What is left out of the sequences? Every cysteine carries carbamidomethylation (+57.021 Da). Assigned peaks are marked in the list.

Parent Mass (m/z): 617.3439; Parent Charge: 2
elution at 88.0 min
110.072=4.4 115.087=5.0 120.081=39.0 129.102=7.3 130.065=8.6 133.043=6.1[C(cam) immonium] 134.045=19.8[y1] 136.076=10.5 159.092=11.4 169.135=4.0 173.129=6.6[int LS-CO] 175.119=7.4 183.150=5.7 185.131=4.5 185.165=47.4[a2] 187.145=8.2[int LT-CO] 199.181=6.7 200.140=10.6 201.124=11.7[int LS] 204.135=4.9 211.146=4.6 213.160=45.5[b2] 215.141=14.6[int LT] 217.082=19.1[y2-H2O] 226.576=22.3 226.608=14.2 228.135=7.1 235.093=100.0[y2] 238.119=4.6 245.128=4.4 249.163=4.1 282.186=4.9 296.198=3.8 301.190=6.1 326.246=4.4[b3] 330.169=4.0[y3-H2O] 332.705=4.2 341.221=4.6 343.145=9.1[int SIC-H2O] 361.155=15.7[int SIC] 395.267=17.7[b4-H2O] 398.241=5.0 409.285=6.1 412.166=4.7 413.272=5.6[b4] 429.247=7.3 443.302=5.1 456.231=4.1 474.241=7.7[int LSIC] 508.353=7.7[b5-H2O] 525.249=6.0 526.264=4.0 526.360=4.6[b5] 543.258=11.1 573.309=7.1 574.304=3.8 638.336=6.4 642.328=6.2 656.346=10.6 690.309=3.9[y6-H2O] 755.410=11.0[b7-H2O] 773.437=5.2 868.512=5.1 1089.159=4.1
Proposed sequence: VLLSICSLLTD
ID confidence: very strong
Elemental formula: C54H96N12O18S
Theoretical neutral mass: 1232.6686 Da
Intensity explained: 54%
Bond coverage: 6 of 10
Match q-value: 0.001
Observed mass: 1232.673 Da
Cleavage: one end was not made by the enzyme
Order not shown by the fragments: V1-L2, C6-L9

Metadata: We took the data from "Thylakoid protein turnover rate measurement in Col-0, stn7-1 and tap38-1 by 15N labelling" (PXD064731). Sample origin: Arabidopsis thaliana. Thylakoid proteins reduced (TCEP), alkylated (iodoacetamide), trypsin in-solution digest, C18 desalting; nano-LC (Ultimate 3000, PepMap C18) on Orbitrap Exploris 240 with a long acetonitrile gradient; 15N metabolic labelling for turnover. Protease: trypsin. Measured on Orbitrap Exploris 240 (HCD).